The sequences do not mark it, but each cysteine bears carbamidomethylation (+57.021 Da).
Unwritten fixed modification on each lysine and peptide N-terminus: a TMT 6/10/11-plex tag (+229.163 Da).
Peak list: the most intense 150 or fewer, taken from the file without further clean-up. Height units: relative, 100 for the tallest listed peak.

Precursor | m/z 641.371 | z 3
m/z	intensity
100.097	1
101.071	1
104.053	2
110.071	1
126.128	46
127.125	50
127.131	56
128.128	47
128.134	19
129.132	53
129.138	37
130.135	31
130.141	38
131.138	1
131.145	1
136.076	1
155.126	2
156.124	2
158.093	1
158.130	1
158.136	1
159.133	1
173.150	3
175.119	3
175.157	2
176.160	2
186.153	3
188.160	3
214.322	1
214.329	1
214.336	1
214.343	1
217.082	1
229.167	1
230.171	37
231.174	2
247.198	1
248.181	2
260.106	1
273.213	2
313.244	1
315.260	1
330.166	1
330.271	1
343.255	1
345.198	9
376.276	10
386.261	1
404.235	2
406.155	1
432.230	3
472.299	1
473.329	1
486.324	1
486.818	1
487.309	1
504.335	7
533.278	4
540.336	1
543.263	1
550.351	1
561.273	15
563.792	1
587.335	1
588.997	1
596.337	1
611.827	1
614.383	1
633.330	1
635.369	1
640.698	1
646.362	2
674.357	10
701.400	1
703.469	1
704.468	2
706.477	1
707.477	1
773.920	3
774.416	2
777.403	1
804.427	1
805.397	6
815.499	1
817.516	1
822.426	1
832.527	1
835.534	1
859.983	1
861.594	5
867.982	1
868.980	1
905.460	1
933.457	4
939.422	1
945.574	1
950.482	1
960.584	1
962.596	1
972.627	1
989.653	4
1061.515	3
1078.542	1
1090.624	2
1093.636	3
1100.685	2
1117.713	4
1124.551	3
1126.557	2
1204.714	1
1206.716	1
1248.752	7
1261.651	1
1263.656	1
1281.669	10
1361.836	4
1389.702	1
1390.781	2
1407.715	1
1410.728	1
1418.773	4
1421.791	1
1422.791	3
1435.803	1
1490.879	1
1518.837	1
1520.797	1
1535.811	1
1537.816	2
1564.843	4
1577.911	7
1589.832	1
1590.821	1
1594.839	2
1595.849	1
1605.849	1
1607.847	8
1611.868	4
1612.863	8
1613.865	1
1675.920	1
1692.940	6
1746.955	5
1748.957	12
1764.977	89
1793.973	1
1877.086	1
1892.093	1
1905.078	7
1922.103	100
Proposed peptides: {"DSEIMQQKQK": "99%"}
PTMs: only the fixed ones
Formula: C74[13C]12H147N18[15N]3O25S
Calculated monoisotopic mass: 1921.0911 Da
Explained intensity: 72%
Bonds covered: 9 of 9
Neutral mass: 1921.091 Da
Residues the ladder does not order: none
Annotation:
mz,ion
101.071,imm. Q
104.053,imm. M
126.128,reporter ion
127.125,reporter ion
127.131,reporter ion
128.128,reporter ion
128.134,reporter ion
129.132,reporter ion
129.138,reporter ion
130.135,reporter ion
130.141,reporter ion
131.138,reporter ion
131.145,reporter ion
230.171,cleaved tag
231.174,cleaved tag isotope
330.166,int(SEI)
345.198,b_1
376.276,y_1
404.235,a_2
432.230,b_2
486.324,y_2-H2O
486.818,y_4-NH3(2+)
487.309,y_2-NH3
504.335,y_2
533.278,a_3
543.263,b_3-H2O
561.273,b_3
614.383,int(QQK)
635.369,p-H2O(3+)
646.362,a_4
674.357,b_4
773.920,b_9(2+)
774.416,b_9(2+) isotope
777.403,a_5
805.397,b_5
861.594,y_3
905.460,a_6
933.457,b_6
972.627,y_4-NH3
989.653,y_4
1061.515,b_7
1100.685,y_5-NH3
1117.713,y_5
1248.752,y_6
1361.836,y_7
1390.781,a_8
1418.773,b_8
1490.879,y_8
1577.911,y_9
1922.103,p

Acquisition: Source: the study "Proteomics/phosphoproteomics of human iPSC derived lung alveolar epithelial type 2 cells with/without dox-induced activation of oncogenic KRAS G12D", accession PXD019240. The biological source of the sample is Homo sapiens. Recorded for this sample: strain: iPSC line with NKX2-1 GFP and SFTPC tdTomato reporters; material: iPSC-derived alveolar epithelial type 2 cells; genotype: doxycycline-inducible KRAS G12D in AAVS1; extract: whole proteome; tmt mix: doxycycline vs vehicle. Protease used: trypsin. Acquisition was done on Q Exactive HF-X. Processing: isotope clusters collapsed and converted to charge 1; other peaks left as measured.